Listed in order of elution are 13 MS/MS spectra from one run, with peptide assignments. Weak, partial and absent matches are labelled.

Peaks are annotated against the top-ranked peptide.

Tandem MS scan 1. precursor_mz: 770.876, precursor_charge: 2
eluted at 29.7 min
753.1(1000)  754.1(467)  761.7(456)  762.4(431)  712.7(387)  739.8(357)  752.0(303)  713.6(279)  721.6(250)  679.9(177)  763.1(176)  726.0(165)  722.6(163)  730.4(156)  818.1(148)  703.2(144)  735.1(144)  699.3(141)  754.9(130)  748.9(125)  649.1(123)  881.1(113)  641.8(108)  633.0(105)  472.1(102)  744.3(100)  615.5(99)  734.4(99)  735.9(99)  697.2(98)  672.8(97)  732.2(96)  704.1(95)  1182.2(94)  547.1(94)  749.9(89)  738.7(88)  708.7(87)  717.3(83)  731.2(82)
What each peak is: y12++ = 633.0, b5 = 547.1, parent-H2O++ = 761.7
Best match: YIQAALNSANNSM(+15.99)K
Conf.: 0.55
Other contenders: NENNPKIAYSFDK via the M+1 peak, probability 0.10
Different peptides fit this precursor.

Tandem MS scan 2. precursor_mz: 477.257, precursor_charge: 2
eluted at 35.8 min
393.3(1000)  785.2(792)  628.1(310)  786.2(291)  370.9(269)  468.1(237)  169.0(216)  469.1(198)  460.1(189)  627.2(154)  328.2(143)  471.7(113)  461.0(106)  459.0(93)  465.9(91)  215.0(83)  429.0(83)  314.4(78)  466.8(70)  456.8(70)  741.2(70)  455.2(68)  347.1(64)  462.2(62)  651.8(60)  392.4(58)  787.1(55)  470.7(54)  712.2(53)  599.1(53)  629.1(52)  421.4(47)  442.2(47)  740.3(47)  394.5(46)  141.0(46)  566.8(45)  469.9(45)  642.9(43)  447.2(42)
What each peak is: y3 +GDR = 347.1, y4 +L = 460.1, y7 +PDI = 785.2, y7++ = 393.3, y8++ +A = 429.0, b2 +PA = 169.0, y4-H2O = 442.2, a2 = 141.0, parent-H2O++ = 468.1, y7 13C = 786.2
Best match: PAPDILGDR
Conf.: 0.95

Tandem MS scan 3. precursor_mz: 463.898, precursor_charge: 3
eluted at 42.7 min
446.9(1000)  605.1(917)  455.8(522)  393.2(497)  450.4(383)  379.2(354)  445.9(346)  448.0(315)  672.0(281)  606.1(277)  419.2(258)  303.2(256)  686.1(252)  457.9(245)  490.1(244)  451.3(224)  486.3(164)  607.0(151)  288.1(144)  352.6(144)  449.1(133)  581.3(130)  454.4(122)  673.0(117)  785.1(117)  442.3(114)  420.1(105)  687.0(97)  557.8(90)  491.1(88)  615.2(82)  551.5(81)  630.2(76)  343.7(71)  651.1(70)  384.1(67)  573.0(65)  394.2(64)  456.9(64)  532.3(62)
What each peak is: y2 +LR = 288.1, y3 +M = 419.2, y4 +A = 490.1, y5 +D = 605.1, y5++ = 303.2, y6++ +V = 352.6, y8++ +DA = 445.9, y10++ +RD = 581.3, b5 = 615.2, b6 +A = 686.1, b7 +V = 785.1, b7++ = 393.2, b8++ +D = 450.4, b9++ +A = 486.3, b10++ +M = 551.5, b7-H2O++ = 384.1, parent-H2O+++ = 457.9, y4 13C = 491.1, y5 13C = 606.1, b6 13C = 687.0
Best match: IDRDDAVDAMLR
Conf.: 0.99

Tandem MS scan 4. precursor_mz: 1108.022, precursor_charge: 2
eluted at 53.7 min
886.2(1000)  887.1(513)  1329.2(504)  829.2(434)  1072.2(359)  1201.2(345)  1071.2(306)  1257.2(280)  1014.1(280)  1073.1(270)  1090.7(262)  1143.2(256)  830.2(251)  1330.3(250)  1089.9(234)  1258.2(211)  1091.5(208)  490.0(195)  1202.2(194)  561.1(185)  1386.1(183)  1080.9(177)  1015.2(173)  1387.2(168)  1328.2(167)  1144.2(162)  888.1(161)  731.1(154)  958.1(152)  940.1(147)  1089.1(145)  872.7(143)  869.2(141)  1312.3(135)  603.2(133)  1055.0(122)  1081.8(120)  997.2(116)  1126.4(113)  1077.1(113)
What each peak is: y4 = 490.0, y5 +L = 603.2, y7 +PE = 829.2, y8 +G = 886.2, y9 +Q = 1014.1, y10 +E = 1143.2, y11 +N = 1257.2, y12 +A = 1328.2, b9 = 958.1, b10 +N = 1072.2, b11 +E = 1201.2, b12 +Q = 1329.2, b13 +G = 1386.1, y9-NH3 = 997.2, b9-H2O = 940.1, b12-NH3 = 1312.3, b8-H2O or y8-NH3 = 869.2, y7 13C = 830.2, y9 13C = 1015.2, b10 13C = 1073.1, y10 13C = 1144.2, b11 13C = 1202.2, y11 13C = 1258.2, b12 13C = 1330.3, b13 13C = 1387.2
Best match: ATLTELEEANEQGPELDEAR
Conf.: 0.90

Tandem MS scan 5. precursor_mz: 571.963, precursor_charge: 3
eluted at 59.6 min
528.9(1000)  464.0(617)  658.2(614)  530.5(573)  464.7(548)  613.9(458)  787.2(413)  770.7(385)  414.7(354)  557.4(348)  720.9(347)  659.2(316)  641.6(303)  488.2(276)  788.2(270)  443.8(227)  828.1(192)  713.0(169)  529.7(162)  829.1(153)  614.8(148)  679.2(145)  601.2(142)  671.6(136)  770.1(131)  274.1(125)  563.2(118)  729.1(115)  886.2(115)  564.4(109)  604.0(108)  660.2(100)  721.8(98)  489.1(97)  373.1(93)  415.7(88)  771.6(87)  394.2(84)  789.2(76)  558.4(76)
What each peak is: y4 = 488.2, y5 +L = 601.2, y11+++ = 373.1, b12++ = 557.4, b13++ +L = 613.9, b16++ +TDP = 770.7, b15-H2O++ = 713.0, y4 13C = 489.1
Best match: NGVTEPAASASKLTDPR
Conf.: 0.75

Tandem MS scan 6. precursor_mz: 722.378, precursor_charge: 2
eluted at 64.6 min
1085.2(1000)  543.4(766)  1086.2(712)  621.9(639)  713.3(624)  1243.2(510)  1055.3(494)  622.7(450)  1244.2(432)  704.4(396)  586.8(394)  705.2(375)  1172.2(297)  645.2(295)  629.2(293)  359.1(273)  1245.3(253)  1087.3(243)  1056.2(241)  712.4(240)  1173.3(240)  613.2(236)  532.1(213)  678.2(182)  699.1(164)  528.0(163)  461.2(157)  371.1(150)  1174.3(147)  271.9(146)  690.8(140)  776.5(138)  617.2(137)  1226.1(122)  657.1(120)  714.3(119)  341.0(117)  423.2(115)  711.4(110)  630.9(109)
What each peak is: y4 = 461.2, y5 +A = 532.1, y6 +I = 645.2, y10 = 1085.2, y10++ = 543.4, y11 +S = 1172.2, y11++ = 586.8, y12 +A = 1243.2, y12++ = 621.9, b3 +TVA = 271.9, b4 +S = 359.1, y12-H2O++ = 613.2, b4-H2O = 341.0, parent-H2O++ = 713.3, y10 13C = 1086.2, y11 13C = 1173.3, y12 13C = 1244.2
Best match: TVASPEDVIAGWAK
Conf.: 0.99

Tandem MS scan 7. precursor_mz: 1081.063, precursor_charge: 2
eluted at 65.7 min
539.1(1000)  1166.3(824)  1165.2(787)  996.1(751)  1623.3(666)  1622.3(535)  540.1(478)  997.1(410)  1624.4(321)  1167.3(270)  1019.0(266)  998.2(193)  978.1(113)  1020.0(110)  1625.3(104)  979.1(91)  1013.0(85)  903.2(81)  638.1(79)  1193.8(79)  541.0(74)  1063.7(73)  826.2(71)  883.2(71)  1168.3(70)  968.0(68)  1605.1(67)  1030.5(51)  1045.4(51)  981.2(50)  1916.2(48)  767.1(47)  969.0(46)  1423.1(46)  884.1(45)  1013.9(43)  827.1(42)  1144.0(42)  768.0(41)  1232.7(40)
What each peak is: y5 = 539.1, y6 +V = 638.1, y7 +E = 767.1, y11 = 1165.2, y19++ = 1045.4, b7 = 826.2, b8 +G = 883.2, b15 = 1622.3, b9-H2O = 978.1, b9 or y18++ = 996.1, y5 13C = 540.1, b7 13C = 827.1, b8 13C = 884.1, b15 13C = 1623.3
Best match: AVEYLYSGIPETAEVPPVAR
Conf.: 0.90

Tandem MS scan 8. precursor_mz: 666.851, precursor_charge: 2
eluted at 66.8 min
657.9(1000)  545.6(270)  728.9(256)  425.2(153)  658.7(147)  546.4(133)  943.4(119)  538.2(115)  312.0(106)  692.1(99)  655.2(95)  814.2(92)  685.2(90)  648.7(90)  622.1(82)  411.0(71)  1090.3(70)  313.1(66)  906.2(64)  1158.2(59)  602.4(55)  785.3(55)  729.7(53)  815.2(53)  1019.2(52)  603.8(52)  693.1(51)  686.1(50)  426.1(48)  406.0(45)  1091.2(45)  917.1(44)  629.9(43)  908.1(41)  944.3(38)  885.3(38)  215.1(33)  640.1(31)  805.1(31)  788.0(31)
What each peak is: y2 +HR = 312.0, y3 +L = 425.2, y4 +L = 538.2, y5 +F = 685.2, y6 +E = 814.2, y7 +E = 943.4, y8 +F = 1090.3, y8++ = 545.6, y9++ +L = 602.4, b7 = 908.1, b9 +LH = 1158.2, a2 = 215.1, parent-H2O++ = 657.9, y3 13C = 426.1, y5 13C = 686.1, y6 13C = 815.2, y7 13C = 944.3, y8 13C = 1091.2
Best match: ELFEEFLLHR
Conf.: 0.99

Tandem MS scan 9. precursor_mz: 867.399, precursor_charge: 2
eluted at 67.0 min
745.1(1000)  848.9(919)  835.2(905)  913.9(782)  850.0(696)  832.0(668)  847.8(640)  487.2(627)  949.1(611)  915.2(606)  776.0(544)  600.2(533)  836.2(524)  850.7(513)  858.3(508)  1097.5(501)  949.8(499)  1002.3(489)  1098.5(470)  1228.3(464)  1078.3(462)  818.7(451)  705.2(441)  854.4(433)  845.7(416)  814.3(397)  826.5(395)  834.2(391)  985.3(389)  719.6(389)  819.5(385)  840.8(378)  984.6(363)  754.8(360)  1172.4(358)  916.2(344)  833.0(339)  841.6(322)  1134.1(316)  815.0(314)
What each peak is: y4 = 487.2, y5 +I = 600.2, y7 +DV = 814.3, y8 +T = 915.2, y9 +Y = 1078.3, parent-H2O++ = 858.3, y8 13C = 916.2
Best match: TM(+15.99)EMM(+15.99)YTDVIQALR
Conf.: 0.50
Other contenders: TMEM(+15.99)M(+15.99)YTDVIQALR, probability 0.25; TM(+15.99)EM(+15.99)MYTDVIQALR, probability 0.15
Same sequence; the site is what is uncertain.

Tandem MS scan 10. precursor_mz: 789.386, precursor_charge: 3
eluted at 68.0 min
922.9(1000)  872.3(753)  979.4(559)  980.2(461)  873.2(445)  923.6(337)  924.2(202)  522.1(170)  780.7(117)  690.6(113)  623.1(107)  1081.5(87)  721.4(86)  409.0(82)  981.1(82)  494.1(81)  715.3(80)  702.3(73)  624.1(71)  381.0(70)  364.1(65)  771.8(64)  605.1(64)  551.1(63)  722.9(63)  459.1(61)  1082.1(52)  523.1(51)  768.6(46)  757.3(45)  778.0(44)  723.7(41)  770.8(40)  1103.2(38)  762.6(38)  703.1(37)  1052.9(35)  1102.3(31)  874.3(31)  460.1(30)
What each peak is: y6++ = 364.1, y13++ = 722.9, y14++ +D = 780.7, y16++ +PS = 872.3, y17++ +T = 922.9, y19++ +FI = 1052.9, y20++ +G = 1081.5, y20+++ = 721.4, b4 = 409.0, b5 +I = 522.1, b6 +T = 623.1, b15++ = 770.8, b6-H2O = 605.1, a5 = 494.1, b10 or y18++ = 979.4, b5 13C = 523.1
Best match: GFGFITPSDGGEDLFVHQSSIR
Conf.: 0.90

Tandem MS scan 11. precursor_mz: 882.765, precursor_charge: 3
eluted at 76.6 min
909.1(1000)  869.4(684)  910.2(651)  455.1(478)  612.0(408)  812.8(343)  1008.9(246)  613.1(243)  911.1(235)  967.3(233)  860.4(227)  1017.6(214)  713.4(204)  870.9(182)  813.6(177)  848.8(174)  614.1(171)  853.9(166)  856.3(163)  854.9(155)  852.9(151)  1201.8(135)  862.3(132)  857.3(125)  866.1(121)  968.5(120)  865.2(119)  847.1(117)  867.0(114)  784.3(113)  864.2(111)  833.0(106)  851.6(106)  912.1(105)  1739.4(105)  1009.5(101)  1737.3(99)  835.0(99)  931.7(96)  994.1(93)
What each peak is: y5 = 612.0, y8 +PTV = 909.1, y8++ = 455.1, y15++ = 852.9, y17++ +TG = 931.7, y18++ +A = 967.3, b7 = 713.4, b8 +A = 784.3, b16++ = 812.8, b17++ +I = 869.4, b17-H2O++ = 860.4, b20-H2O++ = 1008.9, y8 13C = 910.2
Best match: TSLVNVVATGGYSEDMIPTVGFNM(+15.99)K
Conf.: 0.90

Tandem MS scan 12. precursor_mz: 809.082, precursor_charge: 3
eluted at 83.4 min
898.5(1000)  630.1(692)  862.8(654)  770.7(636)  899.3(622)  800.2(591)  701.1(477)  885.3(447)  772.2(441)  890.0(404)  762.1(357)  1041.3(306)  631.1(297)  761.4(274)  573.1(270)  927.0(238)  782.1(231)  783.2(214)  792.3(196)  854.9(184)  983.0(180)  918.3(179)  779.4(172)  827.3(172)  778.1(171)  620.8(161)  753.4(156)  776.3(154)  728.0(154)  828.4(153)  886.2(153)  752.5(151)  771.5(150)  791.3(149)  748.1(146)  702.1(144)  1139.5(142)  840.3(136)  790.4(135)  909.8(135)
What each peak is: y5 = 573.1, y6 +G = 630.1, y7 +A = 701.1, y8 +A = 772.2, y9 +I = 885.3, b15++ = 770.7, b16++ +I = 827.3, b17++ +A = 862.8, b18++ +A = 898.5, b19++ +G = 927.0, b21++ +ID = 1041.3, y6 13C = 631.1, y7 13C = 702.1, y9 13C = 886.2
Best match: SFDGC(+57.02)ANPHLGLASIIAAGIDGLR
Conf.: 0.90

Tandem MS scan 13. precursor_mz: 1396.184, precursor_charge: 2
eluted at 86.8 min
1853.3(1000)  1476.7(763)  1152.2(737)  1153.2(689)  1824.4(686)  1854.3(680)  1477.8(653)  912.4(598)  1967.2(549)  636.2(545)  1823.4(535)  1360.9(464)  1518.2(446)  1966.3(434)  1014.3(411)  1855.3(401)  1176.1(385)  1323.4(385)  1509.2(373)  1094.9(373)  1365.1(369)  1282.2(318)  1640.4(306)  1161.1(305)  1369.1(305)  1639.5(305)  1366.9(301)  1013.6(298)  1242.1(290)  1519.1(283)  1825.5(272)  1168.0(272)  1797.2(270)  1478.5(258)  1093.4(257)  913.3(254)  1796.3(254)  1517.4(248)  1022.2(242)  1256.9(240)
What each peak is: y5 = 636.2, y8 +C(+57.02)LL = 1022.2, y9 +A = 1093.4, y22++ = 1168.0, y24++ +LD = 1282.2
Best match: LDLDGLVVIGGDDSNTNAC(+57.02)LLAENFR
Conf.: 0.75
Other contenders: LDLDGIVVIGGDDSNTNAC(+57.02)LLAENFR, probability 0.10
Leucine and isoleucine cannot be told apart here.

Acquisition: Untargeted LC-MS runs of samples labelled Opuntia (prickly pear cactus), in two groups coded E and EndoR that were acquired on different occasions. Proteins were subjected to digestion with trypsin. The fragmentation method was CID. Fragment m/z values are accurate only to about 0.5.